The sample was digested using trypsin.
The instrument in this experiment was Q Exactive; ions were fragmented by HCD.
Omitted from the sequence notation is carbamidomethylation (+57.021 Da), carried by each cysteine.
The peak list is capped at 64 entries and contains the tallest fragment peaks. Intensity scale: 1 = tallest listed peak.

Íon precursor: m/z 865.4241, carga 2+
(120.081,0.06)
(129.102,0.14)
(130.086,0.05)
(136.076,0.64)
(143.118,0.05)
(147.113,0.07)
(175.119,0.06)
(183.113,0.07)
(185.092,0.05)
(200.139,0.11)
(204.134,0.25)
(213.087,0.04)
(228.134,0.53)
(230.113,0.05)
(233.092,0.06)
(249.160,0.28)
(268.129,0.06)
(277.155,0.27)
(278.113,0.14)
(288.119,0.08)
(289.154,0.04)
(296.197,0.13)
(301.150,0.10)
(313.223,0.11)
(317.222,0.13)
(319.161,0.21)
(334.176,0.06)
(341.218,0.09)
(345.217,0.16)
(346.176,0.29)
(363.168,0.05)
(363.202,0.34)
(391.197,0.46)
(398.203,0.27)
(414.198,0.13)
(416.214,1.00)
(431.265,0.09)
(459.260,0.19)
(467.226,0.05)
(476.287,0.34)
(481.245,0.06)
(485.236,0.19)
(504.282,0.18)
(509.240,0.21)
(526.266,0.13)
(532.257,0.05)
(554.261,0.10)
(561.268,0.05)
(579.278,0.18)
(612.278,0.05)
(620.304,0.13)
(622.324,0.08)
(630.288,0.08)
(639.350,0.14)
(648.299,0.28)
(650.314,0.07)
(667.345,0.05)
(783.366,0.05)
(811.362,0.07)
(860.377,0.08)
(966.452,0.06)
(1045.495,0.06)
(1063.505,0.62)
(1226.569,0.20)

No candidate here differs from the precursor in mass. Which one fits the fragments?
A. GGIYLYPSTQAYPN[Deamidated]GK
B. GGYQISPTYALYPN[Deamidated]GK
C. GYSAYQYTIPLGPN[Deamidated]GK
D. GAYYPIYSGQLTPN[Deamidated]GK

GGIYLYPSTQAYPN[Deamidated]GK (A). Ion matches (b and y): 14 for A, 6 for B, 4 for C and 4 for D.

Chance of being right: 99%
Assignments: 147.11 y1+; 204.13 y2+; 319.16 y3+; 416.21 y4+; 579.28 y5+; 650.31 y6+; 966.45 y9+; 1063.51 y10+; 532.26 y10++; 1226.57 y11+; 228.13 b3+; 391.20 b4+; 504.28 b5+; 667.35 b6+; 129.10 y1-H2O+; 130.09 y1-NH3+; 301.15 y3-H2O+; 398.20 y4-H2O+; 1045.50 y10-H2O+; 200.14 a3+; 363.20 a4+; 476.29 a5+; 639.35 a6+; 185.09 internal PS; 213.09 internal PN[Deamidated]; 230.11 internal TQ; 249.16 internal IY-CO; 277.16 internal IY; 334.18 internal GIY; 363.17 internal QAY; 414.20 internal PSTQ; 485.24 internal PSTQA; 648.30 internal PSTQAY; 136.08 imm Y